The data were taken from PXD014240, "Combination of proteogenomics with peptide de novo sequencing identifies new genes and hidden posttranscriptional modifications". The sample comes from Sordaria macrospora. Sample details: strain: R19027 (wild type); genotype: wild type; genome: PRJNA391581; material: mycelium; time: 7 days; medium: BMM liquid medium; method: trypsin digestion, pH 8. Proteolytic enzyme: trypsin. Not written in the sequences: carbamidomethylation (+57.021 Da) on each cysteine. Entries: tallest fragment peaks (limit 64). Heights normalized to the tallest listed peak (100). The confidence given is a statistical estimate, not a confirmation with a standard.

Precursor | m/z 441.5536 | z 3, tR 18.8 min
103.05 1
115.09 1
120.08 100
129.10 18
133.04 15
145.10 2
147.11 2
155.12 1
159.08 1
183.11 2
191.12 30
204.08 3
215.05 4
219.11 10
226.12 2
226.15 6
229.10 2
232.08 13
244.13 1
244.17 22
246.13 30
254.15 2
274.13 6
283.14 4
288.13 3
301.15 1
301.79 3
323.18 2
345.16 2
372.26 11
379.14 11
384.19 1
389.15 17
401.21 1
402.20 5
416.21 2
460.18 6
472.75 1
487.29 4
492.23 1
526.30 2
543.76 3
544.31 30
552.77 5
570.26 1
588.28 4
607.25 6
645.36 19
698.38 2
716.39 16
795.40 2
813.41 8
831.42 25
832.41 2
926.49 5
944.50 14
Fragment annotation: 147.11 y1 +K | 244.17 y2 +P | 372.26 y3 +K | 487.29 y4 +D | 544.31 y5 +G | 645.36 y6 +T | 323.18 y6++ | 716.39 y7 +A | 831.42 y8 +D | 416.21 y8++ | 944.50 y9 +L | 552.77 y10++ +C | 588.28 y11++ +A | 219.11 b2 +FA | 379.14 b3 +C | 492.23 b4 +L | 607.25 b5 +D | 129.10 y1-H2O | 226.15 y2-H2O | 526.30 y5-H2O | 698.38 y7-H2O | 813.41 y8-H2O | 926.49 y9-H2O | 543.76 y10-H2O++ | 191.12 a2 | 159.08 int TG | 204.08 int AC-CO | 232.08 int AC | 244.13 int DK | 301.15 int GDK | 389.15 int CLD | 402.20 int TGDK | 120.08 imm. F | 133.04 imm. C(cam)
Shortlist:
1. FACLDATGDKPK: confident, 99%
PTMs: only the fixed ones
Calculated mass: 1321.6336 Da
Bonds covered: 11 of 11
From protein: Autophagy-related protein 27 (SMACR_07783, A0A8S8ZI10)
Location: 255-266
Species: Sordaria macrospora
Observed mass: 1321.639 Da
Order not shown by the fragments: none